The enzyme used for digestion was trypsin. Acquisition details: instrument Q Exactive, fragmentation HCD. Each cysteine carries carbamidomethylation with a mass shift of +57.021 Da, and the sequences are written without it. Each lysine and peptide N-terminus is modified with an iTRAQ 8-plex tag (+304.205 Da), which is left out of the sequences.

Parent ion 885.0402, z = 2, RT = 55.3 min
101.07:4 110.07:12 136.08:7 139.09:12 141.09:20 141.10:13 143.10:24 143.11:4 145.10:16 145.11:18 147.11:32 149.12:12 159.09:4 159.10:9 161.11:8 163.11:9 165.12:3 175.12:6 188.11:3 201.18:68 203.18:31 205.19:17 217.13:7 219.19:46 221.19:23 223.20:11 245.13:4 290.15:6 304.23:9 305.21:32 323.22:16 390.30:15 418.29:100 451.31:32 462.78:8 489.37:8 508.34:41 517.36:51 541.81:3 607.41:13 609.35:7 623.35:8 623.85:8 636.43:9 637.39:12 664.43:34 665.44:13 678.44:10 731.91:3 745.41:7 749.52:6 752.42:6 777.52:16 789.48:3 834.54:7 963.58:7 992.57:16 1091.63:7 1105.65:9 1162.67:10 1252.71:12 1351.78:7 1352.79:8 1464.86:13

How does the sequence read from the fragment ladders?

The precursor m/z of 885.0402 at charge 2+ translates to a neutral mass of 1768.066 Da.

y fragments, read from the C-terminus, starting with one water and one proton (19.018):
y1 451.31: +432.29 = K(+304.21)
y2 508.34: +57.03 = G
y3 607.41: +99.07 = V
y4 678.44: +71.03 = A
y? 992.57: +314.13 = a gap that fits Q + W (order open)
y? 1105.65: +113.08 = L/I
y? 1252.71: +147.06 = F
y? 1351.78: +99.07 = V
From the last y ion up to MH+: 417.29 = L/I with the terminal +304.21

The b ladder begins at 1.007 (a proton) and is read from the N-terminus:
b1 418.29: +417.28 = L/I with the terminal +304.21
b2 517.36: +99.07 = V
b3 664.43: +147.07 = F
b4 777.52: +113.09 = L/I
b5 834.54: +57.02 = G
b6 963.58: +129.04 = E
b7 1091.63: +128.05 = Q
b8 1162.67: +71.04 = A
Gap from the last b ion to MH+ - H2O: 588.39 = a gap that fits K(+304.21) + R (order open)

Matched to LVFLGEQAVGK, 1768.071 Da calc. Note that the steps do not separate L from I.

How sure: 99%
Fragment assignments:
- 418.29: b1
- 517.36: b2
- 508.34: y2
- 664.43: b3
- 451.31: y1
- 305.21: intact tag
- 992.57: y7
- 777.52: b4
- 390.30: a1
- 607.41: y3
- 1252.71: y9
- 1162.67: b8
- 678.44: y4
- 636.43: a3
- 1105.65: y8
- 489.37: a2
- 1352.79: y10 M+1
- 834.54: b5
- 963.58: b6
- 1091.63: b7
- 1351.78: y10
- 749.52: a4
- 101.07: immonium Q
- 789.48: y5-NH3